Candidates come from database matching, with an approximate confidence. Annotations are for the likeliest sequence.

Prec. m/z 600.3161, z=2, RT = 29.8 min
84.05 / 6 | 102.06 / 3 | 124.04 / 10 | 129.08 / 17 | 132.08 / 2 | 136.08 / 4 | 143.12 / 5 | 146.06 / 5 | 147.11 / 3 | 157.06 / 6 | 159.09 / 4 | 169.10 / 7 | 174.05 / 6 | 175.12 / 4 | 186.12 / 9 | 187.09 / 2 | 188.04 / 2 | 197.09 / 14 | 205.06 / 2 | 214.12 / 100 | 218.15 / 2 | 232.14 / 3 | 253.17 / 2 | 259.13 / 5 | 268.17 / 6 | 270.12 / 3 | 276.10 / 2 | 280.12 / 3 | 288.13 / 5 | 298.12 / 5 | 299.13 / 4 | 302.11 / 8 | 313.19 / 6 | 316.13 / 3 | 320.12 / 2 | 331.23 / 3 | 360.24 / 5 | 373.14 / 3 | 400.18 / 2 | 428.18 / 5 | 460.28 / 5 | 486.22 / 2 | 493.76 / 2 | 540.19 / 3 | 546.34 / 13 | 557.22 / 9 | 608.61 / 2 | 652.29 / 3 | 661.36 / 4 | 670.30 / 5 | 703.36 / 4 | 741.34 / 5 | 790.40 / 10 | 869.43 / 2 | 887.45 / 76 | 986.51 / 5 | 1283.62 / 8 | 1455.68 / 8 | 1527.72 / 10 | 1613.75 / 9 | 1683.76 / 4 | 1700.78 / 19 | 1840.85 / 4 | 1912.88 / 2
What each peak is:
| m/z | ion |
|---|---|
| 147.11 | y1+ |
| 218.15 | y2+ |
| 331.23 | y3+ |
| 460.28 | y4+ |
| 703.36 | y6+ |
| 790.40 | y7+ |
| 887.45 | y8+ |
| 986.51 | y9+ |
| 493.76 | y9++ |
| 214.12 | b2+ |
| 313.19 | b3+ |
| 869.43 | y8-H2O+ |
| 197.09 | b2-NH3+ |
| 186.12 | a2+ |
| 299.13 | PSN internal |
| 373.14 | NEE internal |
| 428.18 | PSNE internal |
| 486.22 | NEEL internal |
| 557.22 | PSNEE internal |
| 670.30 | PSNEEL internal |
| 84.05 | E-H2O immonium |
| 102.06 | E immonium |
Suggested sequence: VNVPSNEELAK 99%
PTMs: none
Precursor mass error: -1.4 ppm
Matched intensity: 55%
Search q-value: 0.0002
Precursor neutral mass: 1198.618 Da
Order not shown by the fragments: V1-N2, N6-E7

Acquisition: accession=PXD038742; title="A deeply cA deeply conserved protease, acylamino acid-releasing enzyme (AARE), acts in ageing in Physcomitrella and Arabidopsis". Experimental condition: organism: Physcomitrella patens. The enzyme used for digestion was trypsin. The peptides were measured on Q Exactive.